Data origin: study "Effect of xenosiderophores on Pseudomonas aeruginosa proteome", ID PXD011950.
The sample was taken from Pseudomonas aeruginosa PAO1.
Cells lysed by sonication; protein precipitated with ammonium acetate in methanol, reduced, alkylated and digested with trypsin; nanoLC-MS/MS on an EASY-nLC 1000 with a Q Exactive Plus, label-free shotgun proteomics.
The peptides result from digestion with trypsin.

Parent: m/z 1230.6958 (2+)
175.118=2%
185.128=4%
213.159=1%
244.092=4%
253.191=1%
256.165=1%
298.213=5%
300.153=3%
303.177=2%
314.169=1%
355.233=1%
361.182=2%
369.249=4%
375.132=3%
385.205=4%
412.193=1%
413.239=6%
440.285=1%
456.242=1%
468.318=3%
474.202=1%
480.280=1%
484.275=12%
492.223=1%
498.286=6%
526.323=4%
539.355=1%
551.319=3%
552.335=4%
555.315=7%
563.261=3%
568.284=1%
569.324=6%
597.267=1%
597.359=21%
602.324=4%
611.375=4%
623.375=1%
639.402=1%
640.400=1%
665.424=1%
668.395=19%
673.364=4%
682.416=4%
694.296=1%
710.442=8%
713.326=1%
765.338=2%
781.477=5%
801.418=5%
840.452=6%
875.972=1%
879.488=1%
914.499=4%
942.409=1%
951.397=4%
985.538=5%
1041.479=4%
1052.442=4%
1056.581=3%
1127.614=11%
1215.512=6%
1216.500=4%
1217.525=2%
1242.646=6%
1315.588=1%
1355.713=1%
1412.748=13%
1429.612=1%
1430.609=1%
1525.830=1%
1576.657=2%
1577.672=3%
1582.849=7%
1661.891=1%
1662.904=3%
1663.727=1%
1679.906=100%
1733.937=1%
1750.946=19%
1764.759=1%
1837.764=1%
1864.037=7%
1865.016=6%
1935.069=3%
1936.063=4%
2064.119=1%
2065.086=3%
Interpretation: IALVEALAPGLGLDAAALQAGLEQR (prob. 50%) or LALVEALAPGLGLDAAALQAGLEQR (prob. 50%)
Leucine and isoleucine cannot be told apart here.
Fragment matches (best match): y(1) 175.118; b(2) 185.128; LV internal 213.159; ALA internal 256.165; b(3) 298.213; VEA internal 300.153; y(2) 303.177; EAL internal 314.169; EALA internal 385.205; ALVE internal 413.239; b(5) 526.323; b(6) 597.359; y(5) 602.324; y(6) 673.364; b(7) 710.442; b(8) 781.477; y(7) 801.418; y(17)^2 840.452; y(18)^2 875.972; y(8) 914.499; y(9) 985.538; y(10) 1056.581; y(11) 1127.614; y(12) 1242.646; y(13) 1355.713; y(14) 1412.748; y(15) 1525.830; y(16) 1582.849; y(17)-18 1661.891; y(17) 1679.906; y(18)-17 1733.937; y(18) 1750.946; y(19) 1864.037; y(20) 1935.069; y(20) isotope 1936.063; y(21) 2064.119